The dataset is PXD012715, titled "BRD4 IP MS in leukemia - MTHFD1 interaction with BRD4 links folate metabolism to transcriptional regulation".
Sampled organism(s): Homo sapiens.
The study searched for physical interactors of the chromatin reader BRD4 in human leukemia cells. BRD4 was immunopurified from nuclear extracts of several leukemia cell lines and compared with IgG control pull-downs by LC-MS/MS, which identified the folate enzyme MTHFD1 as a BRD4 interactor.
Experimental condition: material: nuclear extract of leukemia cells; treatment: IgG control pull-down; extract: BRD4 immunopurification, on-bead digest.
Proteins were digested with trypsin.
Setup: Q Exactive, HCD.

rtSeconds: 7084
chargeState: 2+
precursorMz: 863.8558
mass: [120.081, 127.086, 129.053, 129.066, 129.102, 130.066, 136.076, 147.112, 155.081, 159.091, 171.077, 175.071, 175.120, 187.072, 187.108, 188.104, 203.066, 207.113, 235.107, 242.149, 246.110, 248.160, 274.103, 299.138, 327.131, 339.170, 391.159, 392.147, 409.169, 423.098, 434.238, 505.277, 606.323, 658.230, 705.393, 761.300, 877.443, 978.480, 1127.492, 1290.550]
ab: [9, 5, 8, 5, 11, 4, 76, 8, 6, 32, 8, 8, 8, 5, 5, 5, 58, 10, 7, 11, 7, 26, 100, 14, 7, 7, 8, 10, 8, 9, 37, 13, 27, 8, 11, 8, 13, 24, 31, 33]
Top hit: SDAYYC(mmts)TGDVTAWTK (very strong)
Mods: methylthio (MMTS) blocking on C6; Elemental formula: C75H107N17O26S2; Mass error: -2.6 ppm; Explained intensity: 82%; Bonds covered: 12 of 14; From protein: Poly [ADP-ribose] polymerase 1 (PARP1, P09874); Protein positions: 306-320; Taxon: Homo sapiens
Peak assignments:
274.103: b3
136.076: Imm-Y
203.066: b2
434.238: y3
1290.550: y11
159.091: Imm-W
1127.492: y10
606.323: y5
248.160: y2
978.480: y9
299.138: internal-YY-CO
877.443: y8
505.277: y4
129.102: y1-H2O
705.393: y6
207.113: internal-AY-CO
423.098: internal-C(mmts)TGD
175.071: a2
147.112: y1
246.110: a3
235.107: internal-AY
327.131: internal-YY
187.072: internal-DA